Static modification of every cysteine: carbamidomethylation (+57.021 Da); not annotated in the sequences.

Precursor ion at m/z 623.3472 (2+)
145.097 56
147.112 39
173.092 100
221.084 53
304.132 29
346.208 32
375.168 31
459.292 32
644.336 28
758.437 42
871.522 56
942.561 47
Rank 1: TAMAIDAIIAQK
Assignment confidence: 0.99
Not ruled out: -
Molecular formula: C54H96N14O17S | Calculated mass: 1244.6799 Da | Matched intensity: 85% | Bond coverage: 7 of 11 | Observed mass: 1244.680 Da
Ions assigned: 147.11 -> y1; 346.21 -> y3; 459.29 -> y4; 758.44 -> y7; 871.52 -> y8; 942.56 -> y9; 173.09 -> b2; 304.13 -> b3; 375.17 -> b4; 145.10 -> a2

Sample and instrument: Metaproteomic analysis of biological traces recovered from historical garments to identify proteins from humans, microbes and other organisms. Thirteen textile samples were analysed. Experimental condition: material: biological traces on historical clothing; extract: SDS-PAGE single band, trypsin digest. The protease used was trypsin. Acquisition was done on Orbitrap Astral.